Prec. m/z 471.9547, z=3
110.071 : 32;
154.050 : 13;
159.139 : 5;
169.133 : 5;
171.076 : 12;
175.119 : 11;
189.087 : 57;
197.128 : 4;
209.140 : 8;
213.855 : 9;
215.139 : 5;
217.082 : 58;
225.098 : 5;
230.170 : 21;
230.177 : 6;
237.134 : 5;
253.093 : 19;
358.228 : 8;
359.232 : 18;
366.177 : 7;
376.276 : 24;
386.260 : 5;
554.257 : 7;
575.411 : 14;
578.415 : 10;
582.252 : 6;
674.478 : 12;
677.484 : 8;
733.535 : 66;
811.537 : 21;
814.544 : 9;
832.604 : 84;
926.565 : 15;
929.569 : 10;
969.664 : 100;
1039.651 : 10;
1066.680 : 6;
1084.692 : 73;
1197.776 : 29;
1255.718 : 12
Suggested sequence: SEIDHVK[TMT6plex]K[TMT6plex]
Assignment confidence: confident, 98%
Modifications: a TMT 6/10/11-plex tag on K7 and a TMT 6/10/11-plex tag on K8
Molecular formula: C57[13C]8H110N14[15N]2O18
Calculated mass: 1412.8393 Da
Explained intensity: 73%
Bonds covered: 6 of 7
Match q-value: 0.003
Measured neutral mass: 1412.842 Da
Labelled peaks: y1 (376.276) | y2 (733.535) | y3 (832.604) | y4 (969.664) | y5 (1084.692) | y6 (1197.776) | b2 (217.082) | b5 (582.252) | y5-H2O (1066.680) | a2 (189.087) | a5 (554.257) | int(HV-CO) (209.140) | int(DH-CO) (225.098) | int(HV) (237.134) | int(DH) (253.093) | int(IDH) (366.177) | imm(H) (110.071) | cleaved tag (230.170)

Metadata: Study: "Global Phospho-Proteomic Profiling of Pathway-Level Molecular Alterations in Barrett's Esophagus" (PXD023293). Sample species: Homo sapiens. The sample: material: esophageal biopsy; multiplexed: Barrett's esophagus, paired adjacent normal and non-Barrett's control biopsies. Protein cleavage by trypsin. The spectra were recorded on Q Exactive HF-X. The software merged each recognised isotope cluster into one peak at charge 1.